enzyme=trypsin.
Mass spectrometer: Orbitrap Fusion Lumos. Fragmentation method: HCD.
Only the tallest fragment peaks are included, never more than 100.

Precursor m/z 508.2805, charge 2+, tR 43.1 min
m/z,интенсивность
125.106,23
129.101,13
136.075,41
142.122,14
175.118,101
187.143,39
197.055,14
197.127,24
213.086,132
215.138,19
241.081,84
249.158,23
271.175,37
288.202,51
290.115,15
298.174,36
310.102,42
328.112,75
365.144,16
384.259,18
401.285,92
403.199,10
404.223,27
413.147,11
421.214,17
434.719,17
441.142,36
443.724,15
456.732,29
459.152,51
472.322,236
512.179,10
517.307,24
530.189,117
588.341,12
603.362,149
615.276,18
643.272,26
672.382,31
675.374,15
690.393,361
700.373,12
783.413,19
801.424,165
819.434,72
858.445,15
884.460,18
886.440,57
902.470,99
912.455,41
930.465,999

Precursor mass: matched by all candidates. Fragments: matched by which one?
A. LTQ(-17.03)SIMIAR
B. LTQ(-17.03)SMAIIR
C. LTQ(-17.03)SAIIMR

B, which is LTQ(-17.03)SMAIIR.

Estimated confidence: 0.90
Interpreted peaks: 175.118 = y1, 187.143 = a2, 197.127 = b2-H2O, 213.086 = TQ(-17.03) internal, 215.138 = b2, 271.175 = y2-NH3, 288.202 = y2, 290.115 = SMA internal, 298.174 = a3, 384.259 = y3-NH3, 401.285 = y3, 403.199 = SMAI internal, 472.322 = y4, 603.362 = y5, 615.276 = b6, 672.382 = y6-H2O, 690.393 = y6, 783.413 = y7-H2O, 801.424 = y7, 884.460 = y8-H2O, 902.470 = y8